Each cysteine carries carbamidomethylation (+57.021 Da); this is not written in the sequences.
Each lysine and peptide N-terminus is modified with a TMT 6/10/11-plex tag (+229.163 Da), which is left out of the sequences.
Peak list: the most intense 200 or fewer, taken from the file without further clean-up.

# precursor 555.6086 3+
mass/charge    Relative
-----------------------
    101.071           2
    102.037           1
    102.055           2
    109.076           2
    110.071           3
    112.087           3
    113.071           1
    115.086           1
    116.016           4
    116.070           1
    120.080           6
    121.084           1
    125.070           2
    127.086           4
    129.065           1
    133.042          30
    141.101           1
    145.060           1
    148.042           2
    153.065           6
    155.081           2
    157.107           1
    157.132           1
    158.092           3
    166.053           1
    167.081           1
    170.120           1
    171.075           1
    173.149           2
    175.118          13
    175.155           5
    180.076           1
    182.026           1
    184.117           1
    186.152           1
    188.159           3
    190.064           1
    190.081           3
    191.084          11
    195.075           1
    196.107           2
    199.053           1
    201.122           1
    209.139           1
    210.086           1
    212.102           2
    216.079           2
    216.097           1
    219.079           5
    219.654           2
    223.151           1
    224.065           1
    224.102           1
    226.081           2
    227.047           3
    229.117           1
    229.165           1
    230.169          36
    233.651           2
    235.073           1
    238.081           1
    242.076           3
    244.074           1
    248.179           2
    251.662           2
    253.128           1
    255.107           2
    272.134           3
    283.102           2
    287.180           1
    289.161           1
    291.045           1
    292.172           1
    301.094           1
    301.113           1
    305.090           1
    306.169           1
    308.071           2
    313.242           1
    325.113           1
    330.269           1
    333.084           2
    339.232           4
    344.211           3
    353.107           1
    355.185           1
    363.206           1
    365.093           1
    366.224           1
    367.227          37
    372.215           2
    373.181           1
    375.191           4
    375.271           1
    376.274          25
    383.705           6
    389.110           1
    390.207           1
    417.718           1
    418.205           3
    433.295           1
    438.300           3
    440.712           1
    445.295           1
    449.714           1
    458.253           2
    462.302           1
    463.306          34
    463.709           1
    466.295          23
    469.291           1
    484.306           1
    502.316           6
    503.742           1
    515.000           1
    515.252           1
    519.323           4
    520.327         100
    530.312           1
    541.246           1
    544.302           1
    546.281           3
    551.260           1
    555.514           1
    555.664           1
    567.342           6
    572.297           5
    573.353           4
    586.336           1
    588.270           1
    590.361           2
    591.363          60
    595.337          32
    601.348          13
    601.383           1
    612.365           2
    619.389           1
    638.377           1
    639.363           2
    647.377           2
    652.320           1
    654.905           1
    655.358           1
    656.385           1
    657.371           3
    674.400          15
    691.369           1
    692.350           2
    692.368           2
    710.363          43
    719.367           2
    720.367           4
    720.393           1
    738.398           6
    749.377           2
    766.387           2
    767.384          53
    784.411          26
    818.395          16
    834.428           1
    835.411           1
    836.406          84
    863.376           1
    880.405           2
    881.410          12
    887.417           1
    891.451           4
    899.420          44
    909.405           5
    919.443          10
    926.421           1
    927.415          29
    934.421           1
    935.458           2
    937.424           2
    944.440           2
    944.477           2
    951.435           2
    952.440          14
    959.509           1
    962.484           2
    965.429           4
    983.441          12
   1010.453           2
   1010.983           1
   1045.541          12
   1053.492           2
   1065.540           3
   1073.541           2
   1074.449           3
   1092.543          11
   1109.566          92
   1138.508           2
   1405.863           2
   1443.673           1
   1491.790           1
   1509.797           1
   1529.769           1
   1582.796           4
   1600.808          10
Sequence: HVEDGCM(ox)AGSK
Assignment confidence: high
Elemental formula: C62[13C]8H115N17[15N]2O23S2
Error: -1.4 ppm
Bond coverage: 10 of 10
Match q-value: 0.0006
From protein: Uncharacterized protein (NEMVEDRAFT_v1g240030, A7RQV5)
Residues: 486-496
Organism: Nematostella vectensis
Order not shown by the fragments: none
Fragment assignments: y1 = 376.274; y2 = 463.306; y3 = 520.327; y4 = 591.363; y5 = 738.398; y6++ = 449.714; b1 = 367.227; b1++ = 184.117; b2 = 466.295; b2++ = 233.651; b3 = 595.337; b4 = 710.363; b5 = 767.384; b6 = 927.415; b7 = 1074.449; y2-H2O = 445.295; y2-H2O++ = 223.151; y3-H2O = 502.316; y3-H2O++ = 251.662; y4-H2O = 573.353; y4-H2O++ = 287.180; y5-CH4SO = 674.400; y5-H2O = 720.393; y6-CH4SO = 834.428; y6-NH3 = 881.410; y6-CH4SO++ = 417.718; y6-H2O++ = 440.712; y7-CH4SO = 891.451; b4-H2O = 692.350; b5-H2O = 749.377; b5-H2O++ = 375.191; b6-H2O = 909.405; b7-CH4SO = 1010.453; b9-CH4SO = 1138.508; a1 = 339.232; a2 = 438.300; a3 = 567.342; a6 = 899.420; int. AG-CO = 101.071; int. AG = 129.065; int. GS = 145.060; int. M(ox)A-CO = 191.084; int. VE-CO = 201.122; int. AGS = 216.097; int. M(ox)A = 219.079; int. VE = 229.117; int. CM(ox) = 308.071; int. DGC = 333.084; int. GCM(ox) = 365.093; Imm-E = 102.055; Imm-H = 110.071; Imm-C(cam) = 133.042; cleaved tag = 230.169

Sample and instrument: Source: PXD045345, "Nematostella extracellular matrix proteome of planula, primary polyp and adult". The sample was obtained from Nematostella vectensis. The sample: material: decellularized mesoglea (extracellular matrix). Enzyme used for proteolysis: trypsin. The mass spectrometer used for acquisition was Q Exactive.